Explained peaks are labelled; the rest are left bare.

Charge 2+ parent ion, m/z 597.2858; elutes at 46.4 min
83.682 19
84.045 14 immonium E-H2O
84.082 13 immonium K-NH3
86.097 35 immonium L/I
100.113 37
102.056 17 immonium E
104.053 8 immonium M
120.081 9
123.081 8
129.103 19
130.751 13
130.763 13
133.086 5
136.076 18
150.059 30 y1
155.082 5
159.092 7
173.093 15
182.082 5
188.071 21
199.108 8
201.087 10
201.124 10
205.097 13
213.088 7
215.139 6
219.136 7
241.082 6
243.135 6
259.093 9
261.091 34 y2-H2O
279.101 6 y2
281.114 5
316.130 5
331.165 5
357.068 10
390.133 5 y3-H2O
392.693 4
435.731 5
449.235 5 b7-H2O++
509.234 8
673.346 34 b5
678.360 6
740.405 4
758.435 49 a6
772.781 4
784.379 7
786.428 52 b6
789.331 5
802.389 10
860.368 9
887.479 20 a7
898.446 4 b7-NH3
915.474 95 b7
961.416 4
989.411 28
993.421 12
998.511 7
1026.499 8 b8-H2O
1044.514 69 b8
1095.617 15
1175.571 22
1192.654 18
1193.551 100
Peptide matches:
1) KRMQEIEEM [0.75]
2) RQQM(ox)ILEEM [0.25]
Another sequence also explains some of the peaks.

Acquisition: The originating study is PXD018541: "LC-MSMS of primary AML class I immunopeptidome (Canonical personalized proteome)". The origin of the sample is Homo sapiens. Sample details: material: xenograft tumor from NSG mouse; clinical group: acute myeloid leukemia; extract: MHC class I peptides. The peptides went into the measurement without being digested by a protease. Tandem mass spectra were obtained on Q Exactive HF.